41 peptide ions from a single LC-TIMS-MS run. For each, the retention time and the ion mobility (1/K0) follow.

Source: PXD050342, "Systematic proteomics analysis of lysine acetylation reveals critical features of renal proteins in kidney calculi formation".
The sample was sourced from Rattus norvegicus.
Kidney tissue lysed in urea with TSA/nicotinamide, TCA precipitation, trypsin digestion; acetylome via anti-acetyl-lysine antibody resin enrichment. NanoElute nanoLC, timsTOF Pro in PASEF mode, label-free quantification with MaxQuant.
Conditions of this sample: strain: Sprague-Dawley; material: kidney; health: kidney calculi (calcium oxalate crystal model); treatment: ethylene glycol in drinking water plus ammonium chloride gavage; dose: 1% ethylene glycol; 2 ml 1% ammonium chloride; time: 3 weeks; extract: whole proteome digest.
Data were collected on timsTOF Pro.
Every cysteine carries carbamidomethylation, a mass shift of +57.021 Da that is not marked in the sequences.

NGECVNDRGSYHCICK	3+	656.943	9.1	0.925
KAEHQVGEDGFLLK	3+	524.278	27.5	0.850
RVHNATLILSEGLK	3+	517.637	33.9	0.860
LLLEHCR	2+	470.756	13.2	0.856
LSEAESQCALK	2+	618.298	14.5	0.951
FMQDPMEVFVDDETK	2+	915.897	76.7	1.128
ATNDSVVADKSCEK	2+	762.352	7.8	1.086
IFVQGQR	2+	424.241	21.1	0.793
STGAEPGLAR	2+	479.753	11.1	0.834
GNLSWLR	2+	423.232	42.8	0.799
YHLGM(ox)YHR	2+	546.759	9.6	0.900
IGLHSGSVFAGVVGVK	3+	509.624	54.2	0.862
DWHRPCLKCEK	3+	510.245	11.5	0.805
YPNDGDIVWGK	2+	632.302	43.0	0.944
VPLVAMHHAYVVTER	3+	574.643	33.8	0.943
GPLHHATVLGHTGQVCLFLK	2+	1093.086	44.0	1.280
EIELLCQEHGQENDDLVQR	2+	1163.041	45.0	1.294
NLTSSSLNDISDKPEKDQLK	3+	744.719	29.6	1.024
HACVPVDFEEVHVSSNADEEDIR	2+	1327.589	47.0	1.315
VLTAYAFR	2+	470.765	41.1	0.861
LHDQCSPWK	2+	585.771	13.2	0.907
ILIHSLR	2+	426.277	23.0	0.845
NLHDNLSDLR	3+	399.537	23.8	0.763
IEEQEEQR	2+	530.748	6.7	0.859
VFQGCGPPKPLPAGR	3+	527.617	25.9	0.887
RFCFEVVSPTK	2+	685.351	43.5	1.001
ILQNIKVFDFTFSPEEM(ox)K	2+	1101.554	80.0	1.257
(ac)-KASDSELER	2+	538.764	12.3	0.906
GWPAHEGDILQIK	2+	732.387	49.7	1.054
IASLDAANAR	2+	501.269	17.6	0.879
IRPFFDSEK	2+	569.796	31.6	0.949
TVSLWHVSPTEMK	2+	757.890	48.8	1.074
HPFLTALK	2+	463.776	31.2	0.840
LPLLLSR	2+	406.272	53.8	0.803
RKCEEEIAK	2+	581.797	6.3	0.943
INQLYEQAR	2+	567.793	18.7	0.912
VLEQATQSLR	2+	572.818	22.7	0.926
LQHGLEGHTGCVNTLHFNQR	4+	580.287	23.7	0.920
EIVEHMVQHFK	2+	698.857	28.7	1.024
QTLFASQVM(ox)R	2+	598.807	31.2	0.944
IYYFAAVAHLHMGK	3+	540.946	57.0	0.867